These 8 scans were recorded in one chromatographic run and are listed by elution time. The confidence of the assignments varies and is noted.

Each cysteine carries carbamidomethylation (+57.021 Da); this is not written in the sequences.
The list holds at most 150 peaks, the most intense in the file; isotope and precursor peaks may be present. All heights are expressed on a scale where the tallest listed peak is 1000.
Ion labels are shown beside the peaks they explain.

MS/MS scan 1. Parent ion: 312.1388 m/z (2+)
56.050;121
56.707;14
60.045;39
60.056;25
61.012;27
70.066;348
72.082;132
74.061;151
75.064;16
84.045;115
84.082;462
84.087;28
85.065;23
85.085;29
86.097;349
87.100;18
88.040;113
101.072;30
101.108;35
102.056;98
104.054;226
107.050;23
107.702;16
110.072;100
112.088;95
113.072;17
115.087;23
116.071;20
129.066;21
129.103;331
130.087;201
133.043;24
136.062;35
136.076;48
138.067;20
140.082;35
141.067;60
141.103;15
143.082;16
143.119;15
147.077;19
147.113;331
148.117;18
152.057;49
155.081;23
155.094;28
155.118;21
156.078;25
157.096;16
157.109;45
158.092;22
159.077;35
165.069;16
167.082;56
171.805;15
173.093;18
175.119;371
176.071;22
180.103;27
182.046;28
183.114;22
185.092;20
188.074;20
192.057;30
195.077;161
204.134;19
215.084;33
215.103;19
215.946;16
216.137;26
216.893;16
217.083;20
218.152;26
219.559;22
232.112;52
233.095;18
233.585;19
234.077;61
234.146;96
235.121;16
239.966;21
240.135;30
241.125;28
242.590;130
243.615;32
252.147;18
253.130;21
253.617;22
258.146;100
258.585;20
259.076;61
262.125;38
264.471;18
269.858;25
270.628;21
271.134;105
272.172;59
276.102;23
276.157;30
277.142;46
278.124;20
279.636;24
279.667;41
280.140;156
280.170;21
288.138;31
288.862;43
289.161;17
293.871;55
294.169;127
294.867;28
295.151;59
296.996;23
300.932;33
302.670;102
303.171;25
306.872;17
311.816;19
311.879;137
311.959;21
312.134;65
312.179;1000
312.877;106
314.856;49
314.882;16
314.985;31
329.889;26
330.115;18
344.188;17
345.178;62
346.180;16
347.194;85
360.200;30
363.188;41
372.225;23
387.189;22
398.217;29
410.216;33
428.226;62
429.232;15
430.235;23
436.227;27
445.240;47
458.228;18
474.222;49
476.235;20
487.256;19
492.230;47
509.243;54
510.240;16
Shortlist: unassigned
Measured neutral mass: 622.263 Da

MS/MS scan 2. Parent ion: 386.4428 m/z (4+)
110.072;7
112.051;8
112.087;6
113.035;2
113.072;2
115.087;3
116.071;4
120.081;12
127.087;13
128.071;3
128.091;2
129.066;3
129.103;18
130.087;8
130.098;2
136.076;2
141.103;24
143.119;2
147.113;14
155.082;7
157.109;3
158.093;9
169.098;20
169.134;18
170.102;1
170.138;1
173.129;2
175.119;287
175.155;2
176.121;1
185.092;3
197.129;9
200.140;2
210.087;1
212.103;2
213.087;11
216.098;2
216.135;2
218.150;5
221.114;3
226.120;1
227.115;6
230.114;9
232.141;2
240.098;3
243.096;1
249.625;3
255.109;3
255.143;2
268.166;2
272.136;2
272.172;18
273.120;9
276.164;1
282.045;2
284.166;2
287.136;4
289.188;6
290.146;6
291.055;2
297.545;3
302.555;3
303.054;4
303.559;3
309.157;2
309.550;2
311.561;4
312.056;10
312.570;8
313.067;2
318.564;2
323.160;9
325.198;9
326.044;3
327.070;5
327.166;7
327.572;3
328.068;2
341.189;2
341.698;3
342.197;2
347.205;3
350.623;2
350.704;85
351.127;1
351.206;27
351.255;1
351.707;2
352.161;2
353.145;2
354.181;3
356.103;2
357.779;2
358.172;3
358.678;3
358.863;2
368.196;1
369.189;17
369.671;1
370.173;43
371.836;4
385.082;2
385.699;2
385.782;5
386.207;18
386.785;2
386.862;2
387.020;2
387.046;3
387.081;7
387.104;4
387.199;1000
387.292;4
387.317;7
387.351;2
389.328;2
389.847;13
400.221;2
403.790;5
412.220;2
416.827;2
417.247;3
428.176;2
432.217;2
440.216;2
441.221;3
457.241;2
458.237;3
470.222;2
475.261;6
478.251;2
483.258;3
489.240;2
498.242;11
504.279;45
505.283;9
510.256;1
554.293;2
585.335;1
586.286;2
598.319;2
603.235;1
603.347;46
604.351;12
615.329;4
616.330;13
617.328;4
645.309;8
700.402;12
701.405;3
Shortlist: unknown
Measured neutral mass: 1541.742 Da
Some peaks fit a peptide that may have been co-isolated: APVSQAAK/2 at m/z 386.22, with 147.11 is y1+; 169.10 is b2+; 218.15 is y2+; 268.17 is b3+; 289.19 is y3+; 417.25 is y4+; 483.26 is b5+; 504.28 is y5+; 554.29 is b6+; 603.35 is y6+; 700.40 is y7+

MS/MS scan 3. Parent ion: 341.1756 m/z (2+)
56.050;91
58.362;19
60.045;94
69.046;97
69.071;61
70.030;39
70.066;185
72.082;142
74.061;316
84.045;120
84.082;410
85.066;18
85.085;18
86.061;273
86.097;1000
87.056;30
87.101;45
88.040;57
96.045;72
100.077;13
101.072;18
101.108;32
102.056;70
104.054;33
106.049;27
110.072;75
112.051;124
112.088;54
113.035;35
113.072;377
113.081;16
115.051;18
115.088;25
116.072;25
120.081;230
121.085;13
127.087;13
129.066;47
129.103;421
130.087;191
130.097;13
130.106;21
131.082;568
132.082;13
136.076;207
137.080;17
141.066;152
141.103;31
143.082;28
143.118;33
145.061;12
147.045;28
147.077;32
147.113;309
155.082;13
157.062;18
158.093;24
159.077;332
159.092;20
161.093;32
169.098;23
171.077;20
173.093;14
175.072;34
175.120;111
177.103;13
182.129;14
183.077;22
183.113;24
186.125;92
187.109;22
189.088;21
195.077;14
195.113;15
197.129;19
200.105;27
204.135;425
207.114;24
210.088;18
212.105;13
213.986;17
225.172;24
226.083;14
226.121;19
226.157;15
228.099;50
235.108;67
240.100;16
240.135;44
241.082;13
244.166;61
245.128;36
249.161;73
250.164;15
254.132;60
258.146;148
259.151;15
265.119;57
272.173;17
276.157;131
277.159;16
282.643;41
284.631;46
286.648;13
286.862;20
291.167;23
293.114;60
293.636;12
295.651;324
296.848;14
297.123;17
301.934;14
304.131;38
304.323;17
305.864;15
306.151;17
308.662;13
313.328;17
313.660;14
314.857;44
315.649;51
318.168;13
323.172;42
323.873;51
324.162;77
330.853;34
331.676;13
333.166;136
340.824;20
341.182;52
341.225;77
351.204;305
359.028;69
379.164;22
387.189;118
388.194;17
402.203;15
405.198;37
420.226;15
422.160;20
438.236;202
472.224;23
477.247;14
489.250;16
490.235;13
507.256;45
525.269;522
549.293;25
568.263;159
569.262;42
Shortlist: unknown
Measured neutral mass: 680.337 Da

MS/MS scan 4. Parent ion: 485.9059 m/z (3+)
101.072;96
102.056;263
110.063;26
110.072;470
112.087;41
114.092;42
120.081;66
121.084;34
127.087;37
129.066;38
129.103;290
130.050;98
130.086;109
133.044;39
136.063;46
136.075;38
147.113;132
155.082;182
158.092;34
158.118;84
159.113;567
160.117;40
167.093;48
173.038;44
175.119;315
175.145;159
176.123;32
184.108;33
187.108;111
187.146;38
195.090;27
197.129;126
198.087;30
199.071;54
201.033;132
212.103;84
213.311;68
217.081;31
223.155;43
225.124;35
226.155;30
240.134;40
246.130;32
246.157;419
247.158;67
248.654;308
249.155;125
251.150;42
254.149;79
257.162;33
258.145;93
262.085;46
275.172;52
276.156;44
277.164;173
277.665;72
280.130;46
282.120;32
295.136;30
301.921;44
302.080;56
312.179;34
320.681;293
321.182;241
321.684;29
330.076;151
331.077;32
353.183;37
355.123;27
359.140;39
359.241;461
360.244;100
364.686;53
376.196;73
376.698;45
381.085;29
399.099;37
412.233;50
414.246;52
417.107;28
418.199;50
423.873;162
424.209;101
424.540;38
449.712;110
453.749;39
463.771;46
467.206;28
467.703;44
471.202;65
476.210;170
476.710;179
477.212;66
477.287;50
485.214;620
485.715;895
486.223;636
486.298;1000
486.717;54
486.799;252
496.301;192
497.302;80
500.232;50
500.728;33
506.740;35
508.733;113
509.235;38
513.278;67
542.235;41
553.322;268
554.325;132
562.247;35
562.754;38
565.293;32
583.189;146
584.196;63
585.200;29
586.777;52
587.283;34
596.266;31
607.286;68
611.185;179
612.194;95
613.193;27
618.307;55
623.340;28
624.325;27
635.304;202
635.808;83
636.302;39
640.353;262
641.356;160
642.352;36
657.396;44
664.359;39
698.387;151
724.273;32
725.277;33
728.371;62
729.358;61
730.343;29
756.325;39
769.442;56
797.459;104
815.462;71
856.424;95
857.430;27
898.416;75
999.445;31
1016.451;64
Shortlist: no reliable match
Measured neutral mass: 1454.696 Da

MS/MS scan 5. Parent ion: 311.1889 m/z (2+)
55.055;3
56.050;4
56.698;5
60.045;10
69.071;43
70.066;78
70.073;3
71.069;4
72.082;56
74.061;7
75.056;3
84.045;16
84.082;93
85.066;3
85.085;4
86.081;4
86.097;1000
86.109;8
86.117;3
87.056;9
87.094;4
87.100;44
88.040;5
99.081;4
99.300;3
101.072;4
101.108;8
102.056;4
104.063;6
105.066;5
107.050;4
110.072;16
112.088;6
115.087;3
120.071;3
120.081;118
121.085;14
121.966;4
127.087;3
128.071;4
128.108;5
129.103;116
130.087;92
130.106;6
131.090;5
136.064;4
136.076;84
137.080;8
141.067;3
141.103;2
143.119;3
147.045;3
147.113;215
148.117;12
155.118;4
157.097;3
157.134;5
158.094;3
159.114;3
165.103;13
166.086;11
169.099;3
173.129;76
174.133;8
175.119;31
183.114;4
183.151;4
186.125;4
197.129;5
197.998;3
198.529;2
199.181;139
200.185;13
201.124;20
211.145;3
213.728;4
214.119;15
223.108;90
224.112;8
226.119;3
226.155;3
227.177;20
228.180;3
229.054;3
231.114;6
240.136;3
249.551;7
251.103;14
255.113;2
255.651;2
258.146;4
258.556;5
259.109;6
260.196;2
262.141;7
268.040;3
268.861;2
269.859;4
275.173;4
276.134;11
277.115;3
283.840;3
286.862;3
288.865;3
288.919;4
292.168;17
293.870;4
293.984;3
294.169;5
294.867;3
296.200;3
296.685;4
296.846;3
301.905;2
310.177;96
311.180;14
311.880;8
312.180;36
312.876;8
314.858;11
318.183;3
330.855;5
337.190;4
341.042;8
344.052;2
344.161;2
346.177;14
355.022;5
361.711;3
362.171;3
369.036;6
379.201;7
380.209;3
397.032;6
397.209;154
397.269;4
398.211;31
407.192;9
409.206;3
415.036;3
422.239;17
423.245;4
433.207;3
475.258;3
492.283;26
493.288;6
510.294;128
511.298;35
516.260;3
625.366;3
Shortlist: unassigned
Measured neutral mass: 620.363 Da

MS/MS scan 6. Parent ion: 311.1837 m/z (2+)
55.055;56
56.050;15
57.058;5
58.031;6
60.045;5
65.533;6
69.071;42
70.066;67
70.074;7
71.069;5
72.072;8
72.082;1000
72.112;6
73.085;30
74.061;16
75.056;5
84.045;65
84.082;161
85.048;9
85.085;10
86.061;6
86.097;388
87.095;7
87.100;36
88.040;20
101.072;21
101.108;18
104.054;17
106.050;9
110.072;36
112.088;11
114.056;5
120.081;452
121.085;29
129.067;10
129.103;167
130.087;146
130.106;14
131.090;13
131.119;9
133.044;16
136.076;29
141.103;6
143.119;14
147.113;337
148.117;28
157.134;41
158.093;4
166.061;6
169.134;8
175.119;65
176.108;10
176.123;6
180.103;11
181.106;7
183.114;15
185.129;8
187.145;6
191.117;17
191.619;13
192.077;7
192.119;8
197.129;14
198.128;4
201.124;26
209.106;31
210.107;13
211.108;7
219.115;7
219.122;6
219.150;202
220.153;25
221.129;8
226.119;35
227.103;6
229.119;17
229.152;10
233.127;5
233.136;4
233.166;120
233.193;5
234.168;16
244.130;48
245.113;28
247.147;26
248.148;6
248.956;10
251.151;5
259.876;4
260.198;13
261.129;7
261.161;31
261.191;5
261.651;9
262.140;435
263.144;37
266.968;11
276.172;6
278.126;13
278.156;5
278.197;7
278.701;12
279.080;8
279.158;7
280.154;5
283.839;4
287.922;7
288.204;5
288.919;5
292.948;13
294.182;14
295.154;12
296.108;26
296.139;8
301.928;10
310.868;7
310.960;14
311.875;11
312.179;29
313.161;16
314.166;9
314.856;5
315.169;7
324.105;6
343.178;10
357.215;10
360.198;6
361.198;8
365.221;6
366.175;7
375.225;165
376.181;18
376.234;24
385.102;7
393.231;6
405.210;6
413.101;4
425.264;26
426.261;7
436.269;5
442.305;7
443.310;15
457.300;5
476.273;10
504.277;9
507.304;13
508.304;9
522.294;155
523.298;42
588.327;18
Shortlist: no peptide assigned
Measured neutral mass: 620.353 Da

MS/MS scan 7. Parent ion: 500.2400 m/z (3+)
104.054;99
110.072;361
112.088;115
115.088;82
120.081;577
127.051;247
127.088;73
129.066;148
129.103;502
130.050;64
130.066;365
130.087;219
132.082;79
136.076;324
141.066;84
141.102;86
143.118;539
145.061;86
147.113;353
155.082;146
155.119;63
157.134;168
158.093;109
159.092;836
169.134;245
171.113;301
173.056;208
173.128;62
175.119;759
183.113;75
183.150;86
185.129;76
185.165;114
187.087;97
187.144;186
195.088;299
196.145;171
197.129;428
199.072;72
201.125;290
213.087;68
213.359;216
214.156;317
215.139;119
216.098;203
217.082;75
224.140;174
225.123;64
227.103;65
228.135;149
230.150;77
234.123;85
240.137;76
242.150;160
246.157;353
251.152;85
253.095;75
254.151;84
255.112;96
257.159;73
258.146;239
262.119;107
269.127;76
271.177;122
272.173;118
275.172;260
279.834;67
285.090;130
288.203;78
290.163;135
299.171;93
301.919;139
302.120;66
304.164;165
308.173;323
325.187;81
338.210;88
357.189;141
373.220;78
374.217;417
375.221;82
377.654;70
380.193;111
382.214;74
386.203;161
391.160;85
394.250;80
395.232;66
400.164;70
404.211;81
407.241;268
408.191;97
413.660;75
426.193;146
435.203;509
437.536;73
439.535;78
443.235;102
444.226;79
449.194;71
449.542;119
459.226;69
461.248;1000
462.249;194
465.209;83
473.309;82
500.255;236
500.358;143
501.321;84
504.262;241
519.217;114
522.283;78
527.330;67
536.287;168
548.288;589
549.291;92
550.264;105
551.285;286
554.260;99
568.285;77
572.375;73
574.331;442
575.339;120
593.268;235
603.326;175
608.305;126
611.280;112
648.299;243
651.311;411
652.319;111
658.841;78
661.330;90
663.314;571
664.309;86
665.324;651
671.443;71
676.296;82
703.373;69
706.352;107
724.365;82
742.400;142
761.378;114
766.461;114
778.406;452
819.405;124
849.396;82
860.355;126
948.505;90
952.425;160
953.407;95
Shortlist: no peptide assigned
Measured neutral mass: 1497.698 Da
Some peaks fit a peptide that may have been co-isolated: HGIVEDWDLMER/3 at m/z 500.57, with 175.12 is y1+; 195.09 is b2+; 304.16 is y2+; 308.17 is b3+; 407.24 is b4+; 435.20 is y3+; 536.29 is b5+; 548.29 is y4+; 651.31 is b6+; 663.31 is y5+; 849.40 is y6+

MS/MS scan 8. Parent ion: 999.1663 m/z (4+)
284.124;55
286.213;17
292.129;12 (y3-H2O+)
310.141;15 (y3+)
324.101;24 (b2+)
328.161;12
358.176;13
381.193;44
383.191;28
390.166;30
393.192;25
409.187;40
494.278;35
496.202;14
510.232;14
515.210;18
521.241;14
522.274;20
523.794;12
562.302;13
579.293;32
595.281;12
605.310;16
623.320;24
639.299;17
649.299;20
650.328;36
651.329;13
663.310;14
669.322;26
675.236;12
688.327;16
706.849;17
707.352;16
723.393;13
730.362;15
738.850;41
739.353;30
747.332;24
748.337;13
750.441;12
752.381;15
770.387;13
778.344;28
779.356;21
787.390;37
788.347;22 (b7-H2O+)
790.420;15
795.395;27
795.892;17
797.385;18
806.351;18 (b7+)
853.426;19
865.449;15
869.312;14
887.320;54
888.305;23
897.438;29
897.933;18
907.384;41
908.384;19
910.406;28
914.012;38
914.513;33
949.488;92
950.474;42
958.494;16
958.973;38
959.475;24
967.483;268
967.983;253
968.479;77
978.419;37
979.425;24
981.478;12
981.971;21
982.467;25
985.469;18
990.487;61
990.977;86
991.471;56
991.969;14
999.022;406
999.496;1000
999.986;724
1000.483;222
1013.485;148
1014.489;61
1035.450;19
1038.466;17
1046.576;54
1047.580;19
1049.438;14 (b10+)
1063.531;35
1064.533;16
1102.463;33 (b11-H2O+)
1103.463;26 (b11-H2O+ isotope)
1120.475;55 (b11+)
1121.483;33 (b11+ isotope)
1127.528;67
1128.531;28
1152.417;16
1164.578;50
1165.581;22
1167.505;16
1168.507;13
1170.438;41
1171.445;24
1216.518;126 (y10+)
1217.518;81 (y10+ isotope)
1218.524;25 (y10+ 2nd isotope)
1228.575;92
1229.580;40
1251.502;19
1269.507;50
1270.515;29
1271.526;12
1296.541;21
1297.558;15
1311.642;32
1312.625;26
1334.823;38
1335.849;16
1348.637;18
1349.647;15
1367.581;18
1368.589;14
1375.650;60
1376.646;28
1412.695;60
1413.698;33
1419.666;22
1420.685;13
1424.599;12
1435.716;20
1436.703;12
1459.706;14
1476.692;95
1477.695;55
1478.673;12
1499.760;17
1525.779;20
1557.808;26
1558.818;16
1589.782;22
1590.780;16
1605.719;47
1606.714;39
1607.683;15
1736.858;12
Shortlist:
#1 YCPQGTVADGAPSGTGDCPDPGEVPEYPPYYQEEAGY [about even, 60%]
Measured neutral mass: 3992.636 Da
Probably co-isolated: GFGFITFTNPEHASVAM[+15.9949]R/2 at m/z 999.48, with 393.19 is y3+; 409.19 is b4+; 522.27 is b5+; 579.29 is y5+; 623.32 is b6+; 650.33 is y6+; 770.39 is b7+; 787.39 is y7+; 1013.49 is y9+; 1127.53 is y10+; 1228.58 is y11+; 1348.64 is b12+; 1375.65 is y12+; 1419.67 is b13+; 1476.69 is y13+; 1589.78 is y14+

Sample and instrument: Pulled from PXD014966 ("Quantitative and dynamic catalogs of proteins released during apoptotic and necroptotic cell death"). Species: Homo sapiens. Conditions of this sample: time: 7 h; method: label-free. Cleavage enzyme: trypsin. Fragmented by HCD.